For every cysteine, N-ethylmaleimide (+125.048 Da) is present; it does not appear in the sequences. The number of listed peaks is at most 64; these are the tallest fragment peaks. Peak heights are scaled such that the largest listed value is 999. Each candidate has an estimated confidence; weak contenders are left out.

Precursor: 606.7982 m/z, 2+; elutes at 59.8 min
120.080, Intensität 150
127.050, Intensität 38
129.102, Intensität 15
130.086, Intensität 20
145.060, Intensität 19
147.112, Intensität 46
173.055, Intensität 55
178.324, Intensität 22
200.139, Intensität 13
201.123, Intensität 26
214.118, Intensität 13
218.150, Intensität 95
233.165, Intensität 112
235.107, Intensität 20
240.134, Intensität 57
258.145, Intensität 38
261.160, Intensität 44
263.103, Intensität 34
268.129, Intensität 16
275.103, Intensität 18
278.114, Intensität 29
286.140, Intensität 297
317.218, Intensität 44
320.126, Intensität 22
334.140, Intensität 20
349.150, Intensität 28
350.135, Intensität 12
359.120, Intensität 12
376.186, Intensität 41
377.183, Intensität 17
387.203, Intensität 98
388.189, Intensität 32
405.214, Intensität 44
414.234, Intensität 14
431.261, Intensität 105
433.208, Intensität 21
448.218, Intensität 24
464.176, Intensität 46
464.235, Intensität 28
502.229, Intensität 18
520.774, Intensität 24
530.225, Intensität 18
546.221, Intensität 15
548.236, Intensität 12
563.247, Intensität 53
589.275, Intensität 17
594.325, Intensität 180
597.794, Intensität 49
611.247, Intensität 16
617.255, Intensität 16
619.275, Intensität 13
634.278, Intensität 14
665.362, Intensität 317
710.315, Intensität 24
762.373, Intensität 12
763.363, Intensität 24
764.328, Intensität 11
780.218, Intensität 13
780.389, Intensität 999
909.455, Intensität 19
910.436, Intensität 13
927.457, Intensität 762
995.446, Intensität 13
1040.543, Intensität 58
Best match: GDLFDAYNVAK
Confidence: very strong
Also possible: nothing close
Modifications: none; Monoisotopic mass: 1211.5823 Da; Precursor mass error: -0.3 ppm; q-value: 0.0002; Residues whose order the peaks leave open: G1-D2
Marked peaks:
ion	m/z
y1	147.11
y2	218.15
y3	317.22
y4	431.26
y5	594.33
y6	665.36
y7	780.39
y8	927.46
y8^2+	464.24
y9	1040.54
y9^2+	520.77
b2	173.06
b3	286.14
b4	433.21
b5	548.24
b6	619.28
b9	995.45
y1-18	129.10
y1-17	130.09
y2-18	200.14
y2-17	201.12
y4-17	414.23
y7-18	762.37
y7-17	763.36
y8-18	909.46
y8-17	910.44
b3-18	268.13
b5-18	530.23
b7-18	764.33
a2	145.06
a3	258.15
a4	405.21
parent-18^2+	597.79
internal NV	214.12
internal LF-28	233.17
internal AY	235.11
internal LF	261.16
internal FD	263.10
internal YN	278.11
internal FDA	334.14
internal AYN	349.15
internal DAY	350.14
internal DLF	376.19
internal YNV	377.18
internal AYNV	448.22
internal DAYN	464.18
immonium F	120.08

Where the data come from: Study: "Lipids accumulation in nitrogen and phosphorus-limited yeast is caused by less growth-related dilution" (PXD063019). The study's record names Yarrowia lipolytica and Rhodotorula toruloides. Sample details: strain: IFO0880; material: cells; method: label-free data-dependent acquisition, Orbitrap Fusion Lumos. Proteins were subjected to digestion with trypsin. The experiment used HCD for fragmentation.